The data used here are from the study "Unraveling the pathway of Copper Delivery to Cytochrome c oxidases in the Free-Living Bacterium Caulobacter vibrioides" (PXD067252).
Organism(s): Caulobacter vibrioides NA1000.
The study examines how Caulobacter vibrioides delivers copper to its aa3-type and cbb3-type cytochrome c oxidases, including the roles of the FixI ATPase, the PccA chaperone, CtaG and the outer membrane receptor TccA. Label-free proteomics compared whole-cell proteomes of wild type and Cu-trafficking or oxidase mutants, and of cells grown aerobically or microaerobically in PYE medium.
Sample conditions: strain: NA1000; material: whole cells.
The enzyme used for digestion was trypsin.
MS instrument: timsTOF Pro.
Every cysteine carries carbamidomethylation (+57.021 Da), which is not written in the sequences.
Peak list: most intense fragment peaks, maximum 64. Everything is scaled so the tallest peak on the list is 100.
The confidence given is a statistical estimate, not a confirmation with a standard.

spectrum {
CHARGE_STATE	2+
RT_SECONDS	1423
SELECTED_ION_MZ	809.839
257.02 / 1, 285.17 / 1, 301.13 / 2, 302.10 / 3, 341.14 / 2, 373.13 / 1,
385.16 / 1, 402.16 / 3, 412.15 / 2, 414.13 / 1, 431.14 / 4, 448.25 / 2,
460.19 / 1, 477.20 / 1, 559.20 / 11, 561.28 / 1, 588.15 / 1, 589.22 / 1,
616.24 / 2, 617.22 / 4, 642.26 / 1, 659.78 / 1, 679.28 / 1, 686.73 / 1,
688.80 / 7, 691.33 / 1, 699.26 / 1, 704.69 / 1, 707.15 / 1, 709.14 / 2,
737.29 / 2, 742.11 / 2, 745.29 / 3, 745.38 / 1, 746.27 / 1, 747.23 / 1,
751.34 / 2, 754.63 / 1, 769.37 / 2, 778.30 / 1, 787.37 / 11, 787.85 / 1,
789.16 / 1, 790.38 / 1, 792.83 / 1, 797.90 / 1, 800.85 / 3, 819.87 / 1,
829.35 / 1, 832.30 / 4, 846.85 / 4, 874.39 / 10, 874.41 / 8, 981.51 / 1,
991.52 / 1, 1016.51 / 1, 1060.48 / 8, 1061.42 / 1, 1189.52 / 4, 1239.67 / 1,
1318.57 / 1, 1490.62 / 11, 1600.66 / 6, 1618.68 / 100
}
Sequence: GAN(+0.98)GEEWSPENYHK
Estimated probability: 85%
Not ruled out: something else (15%)
Calculated mass: 1617.6696 Da
Intensity explained: 68%
Bonds covered: 7 of 13
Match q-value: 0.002
Protein: Penicillin-binding protein 1A (pbpY, A0A0H3C958)
Precursor neutral mass: 1617.663 Da
Residues whose order the peaks leave open: G1-A2, N3-G4, P9-E10, N11-K14
Explained peaks: 302.10 = internal-N(+0.98)GE; 341.14 = internal-PEN; 412.15 = b(5)-H2O; 431.14 = internal-N(+0.98)GEE; 559.20 = b(6); 561.28 = y(4); 659.78 = y(10)²⁺; 679.28 = y(11)-H2O²⁺; 737.29 = y(12)-NH3²⁺; 745.29 = b(7); 769.37 = y(6)-H2O; 787.37 = y(6); 800.85 = prec-H2O²⁺; 832.30 = b(8); 874.41 = y(7); 1060.48 = y(8); 1189.52 = y(9); 1318.57 = y(10); 1490.62 = y(12); 1618.68 = prec